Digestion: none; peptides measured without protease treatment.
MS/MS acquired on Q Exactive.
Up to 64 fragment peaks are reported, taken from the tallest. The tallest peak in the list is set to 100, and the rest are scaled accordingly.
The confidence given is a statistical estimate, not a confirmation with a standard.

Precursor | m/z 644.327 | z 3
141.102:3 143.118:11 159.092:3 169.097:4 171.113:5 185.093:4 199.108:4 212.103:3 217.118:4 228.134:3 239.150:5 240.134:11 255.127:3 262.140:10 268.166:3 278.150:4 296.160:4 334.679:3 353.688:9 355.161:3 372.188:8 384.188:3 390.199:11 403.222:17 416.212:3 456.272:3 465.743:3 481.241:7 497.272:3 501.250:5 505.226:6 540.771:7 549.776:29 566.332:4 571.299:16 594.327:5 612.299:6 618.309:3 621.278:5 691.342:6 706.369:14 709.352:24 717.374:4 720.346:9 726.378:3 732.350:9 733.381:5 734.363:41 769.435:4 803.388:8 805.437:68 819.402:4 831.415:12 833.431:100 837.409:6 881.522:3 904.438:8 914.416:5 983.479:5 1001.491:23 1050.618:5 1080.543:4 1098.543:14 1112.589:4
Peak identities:
159.09: immonium W
171.11: PT-28 internal
199.11: PT internal
228.13: NL internal
262.14: y2
278.15: PPT-18 internal
296.16: PPT internal
372.19: y3-18
384.19: PTAN internal
390.20: y3
456.27: b3
465.74: b7^2+
481.24: PPTAN internal
497.27: PTANL internal
501.25: y9^2+
505.23: y4
540.77: y10-18^2+
549.78: y10^2+
571.30: b4
594.33: PPTANL internal
612.30: PTANLD internal
618.31: y5
621.28: WRDY internal
706.37: a5
732.35: y6
734.36: b5
803.39: y7
805.44: a6
833.43: b6
904.44: y8
983.48: y9-18
1001.49: y9
1080.54: y10-18
1098.54: y10
Candidates:
1. IWRDYVPPTANLDQKD 0.99
Mods: none
Formula: C87H131N23O27
Calculated monoisotopic mass: 1929.9585 Da
Intensity explained: 71%
Backbone bonds with an ion: 12 of 15
From protein: Staphylococcal nuclease domain-containing protein 1 (Snd1, Q78PY7)
Position in protein: 325-340